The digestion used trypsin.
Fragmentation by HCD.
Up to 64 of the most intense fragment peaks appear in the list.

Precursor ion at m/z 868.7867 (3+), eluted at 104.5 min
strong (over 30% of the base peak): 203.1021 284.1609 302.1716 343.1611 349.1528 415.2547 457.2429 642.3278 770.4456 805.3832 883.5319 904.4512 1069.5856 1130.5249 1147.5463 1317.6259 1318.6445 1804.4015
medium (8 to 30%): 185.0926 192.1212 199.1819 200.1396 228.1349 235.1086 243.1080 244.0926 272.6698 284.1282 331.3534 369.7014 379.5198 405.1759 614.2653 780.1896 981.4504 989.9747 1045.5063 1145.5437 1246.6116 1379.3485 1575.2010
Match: TTVLLQNIADFAAVNEVYGQYFK
Reliability: 99%
Modified residues: none | Calculated mass: 2603.3272 Da | Mass error: +4.3 ppm | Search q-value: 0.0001 | Order not shown by the fragments: L5-N7, A9-D10, F11-A12, N15-E16, G19-Q20, Y21-K23
Peak assignments:
m/z 805.3832: y6
m/z 1147.5463: y9
m/z 642.3278: y5
m/z 284.1609: b3-H2O
m/z 904.4512: y7
m/z 1069.5856: b10
m/z 457.2429: y3
m/z 415.2547: b4
m/z 770.4456: b7
m/z 203.1021: b2
m/z 1317.6259: y11
m/z 343.1611: int(VNE)
m/z 1130.5249: y9-NH3
m/z 302.1716: b3
m/z 883.5319: b8
m/z 349.1528: int(YGQ)
m/z 1246.6116: y10
m/z 185.0926: b2-H2O
m/z 244.0926: int(NE)
m/z 405.1759: int(ADFA)
m/z 228.1349: int(NI)
m/z 243.1080: int(QN)
m/z 200.1396: int(NI-CO)